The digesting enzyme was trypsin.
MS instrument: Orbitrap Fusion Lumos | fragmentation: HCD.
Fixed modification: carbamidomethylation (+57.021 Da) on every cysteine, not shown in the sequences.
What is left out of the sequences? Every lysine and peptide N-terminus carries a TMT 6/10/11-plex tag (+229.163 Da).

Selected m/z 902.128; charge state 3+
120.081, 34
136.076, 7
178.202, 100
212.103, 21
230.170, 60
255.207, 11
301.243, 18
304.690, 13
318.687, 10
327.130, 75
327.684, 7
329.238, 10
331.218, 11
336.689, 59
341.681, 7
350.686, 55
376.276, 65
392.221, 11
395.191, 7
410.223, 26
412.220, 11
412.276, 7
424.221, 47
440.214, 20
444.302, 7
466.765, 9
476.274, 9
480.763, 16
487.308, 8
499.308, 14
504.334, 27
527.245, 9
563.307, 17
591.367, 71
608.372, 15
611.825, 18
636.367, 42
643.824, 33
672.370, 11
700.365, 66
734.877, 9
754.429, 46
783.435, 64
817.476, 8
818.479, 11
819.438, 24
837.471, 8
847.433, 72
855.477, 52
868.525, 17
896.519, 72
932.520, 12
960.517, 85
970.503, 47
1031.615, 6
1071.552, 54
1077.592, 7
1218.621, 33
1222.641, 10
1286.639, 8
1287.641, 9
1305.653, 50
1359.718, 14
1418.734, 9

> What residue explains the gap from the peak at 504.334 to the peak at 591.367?
Between the peaks lies a gap of 87.033, matching serine (S), for which the residue mass is 87.032.

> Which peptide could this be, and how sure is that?
#1 VM[Oxidation]SHFLPNDLSFTDTYSQK [99%]

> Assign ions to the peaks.
| m/z | ion |
|---|---|
| 960.517 | b6 |
| 327.130 | PND internal |
| 847.433 | b5 |
| 896.519 | b6-CH4SO |
| 591.367 | y3 |
| 700.365 | b4 |
| 376.276 | y1 |
| 783.435 | b5-CH4SO |
| 230.170 | intact tag |
| 350.686 | b4^2 |
| 1071.552 | y7 |
| 855.477 | y5 |
| 1305.653 | y9 |
| 424.221 | b5^2 |
| 970.503 | y6 |
| 754.429 | y4 |
| 636.367 | b4-CH4SO |
| 120.081 | F immonium |
| 1218.621 | y8 |
| 643.824 | b9^2 |
| 504.334 | y2 |
| 819.438 | a5 |
| 212.103 | PN internal |
| 440.214 | LPND internal |
| 301.243 | a1 |
| 563.307 | b3 |
| 480.763 | b6^2 |
| 499.308 | b3-CH4SO |
| 932.520 | a6 |
| 672.370 | a4 |
| 1222.641 | b9-CH4SO |
| 329.238 | b1 |
| 1418.734 | y10 |
| 527.245 | PNDLS internal |
| 476.274 | b2 |
| 1287.641 | y9-H2O |
| 734.877 | b11-H2O^2 |
| 837.471 | y5-H2O |
| 1286.639 | b9 |
| 487.308 | y2-NH3 |
| 136.076 | Y immonium |
| 341.681 | b4-H2O^2 |
| 412.276 | b2-CH4SO |